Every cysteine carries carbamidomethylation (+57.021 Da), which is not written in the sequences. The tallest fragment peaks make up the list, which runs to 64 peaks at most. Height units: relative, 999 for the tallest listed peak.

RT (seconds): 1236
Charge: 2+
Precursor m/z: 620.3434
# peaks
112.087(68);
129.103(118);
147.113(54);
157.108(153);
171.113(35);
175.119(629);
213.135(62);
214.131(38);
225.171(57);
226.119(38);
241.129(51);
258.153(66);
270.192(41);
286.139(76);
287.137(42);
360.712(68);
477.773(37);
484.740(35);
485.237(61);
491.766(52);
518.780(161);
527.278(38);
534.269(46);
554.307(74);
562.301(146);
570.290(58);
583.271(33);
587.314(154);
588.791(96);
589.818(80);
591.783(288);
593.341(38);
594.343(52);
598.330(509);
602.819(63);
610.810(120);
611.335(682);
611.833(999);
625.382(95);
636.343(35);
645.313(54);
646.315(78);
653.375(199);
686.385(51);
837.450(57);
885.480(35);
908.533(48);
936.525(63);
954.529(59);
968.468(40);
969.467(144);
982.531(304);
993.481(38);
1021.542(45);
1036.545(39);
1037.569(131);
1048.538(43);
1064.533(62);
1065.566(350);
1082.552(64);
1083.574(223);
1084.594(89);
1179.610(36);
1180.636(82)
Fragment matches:
| m/z | ion |
|---|---|
| 175.119 | y1 |
| 587.314 | y5 |
| 686.385 | y6 |
| 885.480 | y8 |
| 982.531 | y9 |
| 491.766 | y9²⁺ |
| 1083.574 | y10 |
| 258.153 | b2 |
| 554.307 | b5 |
| 653.375 | b6 |
| 837.450 | b8 |
| 936.525 | b9 |
| 1065.566 | b10 |
| 157.108 | y1-H2O |
| 287.137 | y2-NH3 |
| 570.290 | y5-NH3 |
| 241.129 | b2-NH3 |
| 636.343 | b6-NH3 |
| 1048.538 | b10-NH3 |
| 625.382 | a6 |
| 908.533 | a9 |
| 1037.569 | a10 |
| 611.335 | prec-H2O²⁺ |
| 611.833 | prec-NH3²⁺ |
| 112.087 | imm R-NH3 |
Assignment: RTPAQVPSVER
Estimated confidence: very high, 99%
Modifications: none | Elemental formula: C52H90N18O17 | Error: -0.7 ppm | Explained intensity: 59% | Precursor neutral mass: 1238.672 Da | Order taken from the database: A4-Q5, P7-S8

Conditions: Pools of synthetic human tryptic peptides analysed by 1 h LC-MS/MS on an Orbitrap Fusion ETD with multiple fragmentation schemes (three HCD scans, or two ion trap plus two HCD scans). Recorded for this sample: run type: standard. Fragment ions were generated by HCD. The sample consists of synthetic peptides.